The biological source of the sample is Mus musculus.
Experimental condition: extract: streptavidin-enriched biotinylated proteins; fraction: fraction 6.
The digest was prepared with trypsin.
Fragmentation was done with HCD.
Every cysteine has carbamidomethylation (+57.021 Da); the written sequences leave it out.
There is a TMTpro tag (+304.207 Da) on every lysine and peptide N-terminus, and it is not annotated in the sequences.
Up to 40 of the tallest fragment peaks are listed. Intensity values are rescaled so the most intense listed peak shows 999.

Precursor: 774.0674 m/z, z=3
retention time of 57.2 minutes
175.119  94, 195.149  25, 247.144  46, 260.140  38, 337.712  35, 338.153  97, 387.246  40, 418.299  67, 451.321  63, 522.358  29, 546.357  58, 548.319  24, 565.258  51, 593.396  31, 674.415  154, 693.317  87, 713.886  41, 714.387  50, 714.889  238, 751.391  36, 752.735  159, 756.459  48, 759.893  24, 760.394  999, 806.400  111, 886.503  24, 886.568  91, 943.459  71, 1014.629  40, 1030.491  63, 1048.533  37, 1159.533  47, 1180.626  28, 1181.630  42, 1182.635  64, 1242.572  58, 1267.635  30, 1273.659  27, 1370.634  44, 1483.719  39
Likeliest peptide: LQQVLQM[Oxidation]ESHIQSTSDR, probability 99%
PTMs: oxidation on M7; Elemental formula: C90[13C]7H163N27[15N]2O34S; Theoretical neutral mass: 2319.1813 Da; Precursor error: -0.4 ppm; Intensity explained: 41%; Organism: Mus musculus; Measured neutral mass: 2319.180 Da
Assigned peaks:
175.119  94 "y1", 195.149  25 "?", 247.144  46 "?", 260.140  38 "?", 337.712  35 "?", 338.153  97 "y6-H2O^2", 387.246  40 "?", 418.299  67 "b1", 451.321  63 "?", 522.358  29 "?", 546.357  58 "b2", 548.319  24 "?", 565.258  51 "y5", 593.396  31 "?", 674.415  154 "b3", 693.317  87 "y6", 713.886  41 "?", 714.387  50 "?", 714.889  238 "?", 751.391  36 "?", 752.735  159 "parent-CH4SO^3", 756.459  48 "b4-NH3", 759.893  24 "?", 760.394  999 "?", 806.400  111 "y7", 886.503  24 "?", 886.568  91 "b5", 943.459  71 "y8", 1014.629  40 "b6", 1030.491  63 "y9", 1048.533  37 "?", 1159.533  47 "y10", 1180.626  28 "?", 1181.630  42 "?", 1182.635  64 "?", 1242.572  58 "y11-CH4SO", 1267.635  30 "?", 1273.659  27 "?", 1370.634  44 "y12-CH4SO", 1483.719  39 "y13-CH4SO"